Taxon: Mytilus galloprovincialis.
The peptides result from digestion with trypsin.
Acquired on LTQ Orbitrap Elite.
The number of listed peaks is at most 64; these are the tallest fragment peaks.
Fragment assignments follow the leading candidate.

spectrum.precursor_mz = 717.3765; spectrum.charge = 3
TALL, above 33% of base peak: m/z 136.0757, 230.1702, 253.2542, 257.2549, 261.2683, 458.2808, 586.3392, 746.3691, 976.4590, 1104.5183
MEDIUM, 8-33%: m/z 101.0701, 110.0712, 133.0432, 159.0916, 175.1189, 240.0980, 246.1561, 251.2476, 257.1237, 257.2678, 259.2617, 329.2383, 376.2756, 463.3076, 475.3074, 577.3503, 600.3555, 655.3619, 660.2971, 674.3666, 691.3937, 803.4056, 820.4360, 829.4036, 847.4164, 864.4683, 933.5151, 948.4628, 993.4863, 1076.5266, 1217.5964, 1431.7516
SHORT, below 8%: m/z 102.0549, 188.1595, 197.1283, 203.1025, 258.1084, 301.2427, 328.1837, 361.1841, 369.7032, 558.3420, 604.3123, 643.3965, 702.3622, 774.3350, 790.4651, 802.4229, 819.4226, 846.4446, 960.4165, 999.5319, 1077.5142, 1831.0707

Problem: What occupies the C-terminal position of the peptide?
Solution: Residue: lysine (K).

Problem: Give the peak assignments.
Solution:
376.2756	y1 +K(tmt)
463.3076	y2 +S
577.3503	y3 +N
691.3937	y4 +N
820.4360	y5 +E
933.5151	y6 +L
329.2383	b1 +(tmt)-V
458.2808	b2 +E
586.3392	b3 +Q
746.3691	b4 +C(cam)
847.4164	b5 +T
976.4590	b6 +E
1104.5183	b7 +Q
1217.5964	b8 +L
674.3666	y4-NH3
802.4229	y5-H2O
803.4056	y5-NH3
829.4036	b5-H2O
301.2427	a1
558.3420	a3
819.4226	a5
948.4628	a6
1076.5266	a7
240.0980	int. EQ-H2O
258.1084	int. EQ
101.0701	immonium Q
102.0549	immonium E
133.0432	immonium C(cam)
230.1702	intact tag

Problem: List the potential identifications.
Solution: (tmt)-VEQC(cam)TEQLLENNSK(tmt) (almost certain)

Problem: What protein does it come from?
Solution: Isoleucine--tRNA ligase, cytoplasmic (MGAL_10B019699, A0A8B6DZ60), residues 420 to 433.